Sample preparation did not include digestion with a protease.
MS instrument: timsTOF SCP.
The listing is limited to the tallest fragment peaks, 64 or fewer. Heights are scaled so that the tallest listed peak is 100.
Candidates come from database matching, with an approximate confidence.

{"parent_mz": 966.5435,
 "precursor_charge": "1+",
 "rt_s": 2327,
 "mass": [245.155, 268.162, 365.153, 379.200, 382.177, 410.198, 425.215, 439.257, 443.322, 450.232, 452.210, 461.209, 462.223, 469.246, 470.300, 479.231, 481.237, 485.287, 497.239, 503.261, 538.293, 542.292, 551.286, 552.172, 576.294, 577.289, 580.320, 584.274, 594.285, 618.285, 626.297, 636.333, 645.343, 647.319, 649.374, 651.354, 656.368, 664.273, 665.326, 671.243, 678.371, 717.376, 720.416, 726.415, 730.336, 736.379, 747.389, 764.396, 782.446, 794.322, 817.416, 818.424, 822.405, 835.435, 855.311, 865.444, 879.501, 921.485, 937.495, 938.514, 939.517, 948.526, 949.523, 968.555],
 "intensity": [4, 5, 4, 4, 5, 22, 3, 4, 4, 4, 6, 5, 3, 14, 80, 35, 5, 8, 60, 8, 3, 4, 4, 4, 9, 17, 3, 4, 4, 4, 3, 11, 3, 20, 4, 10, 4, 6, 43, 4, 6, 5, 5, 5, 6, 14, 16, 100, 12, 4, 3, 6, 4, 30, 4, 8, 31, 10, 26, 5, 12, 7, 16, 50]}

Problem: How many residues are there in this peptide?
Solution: Its length is 10 residues.

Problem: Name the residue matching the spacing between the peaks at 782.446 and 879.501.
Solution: The observed gap, 97.055, agrees with the residue mass of proline (P), 97.053.

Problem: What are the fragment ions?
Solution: y5 (470.30), y8 (782.45), y9 (879.50), b5 (497.24), b6 (594.29), b7 (665.33), b8 (764.40), b9 (835.44), b5-H2O (479.23), b7-H2O (647.32), b9-H2O (817.42), a5 (469.25), precursor-H2O (948.53), internal-PAV (268.16), internal-PSQPA (481.24), internal-PSQPAV (580.32)

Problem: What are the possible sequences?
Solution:
1. SPPSQPAVAL (confidence 99%)

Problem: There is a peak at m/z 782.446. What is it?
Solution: The annotation at m/z 782.446 is y8, which stands for the last 8 residues (PSQPAVAL), charge 1+.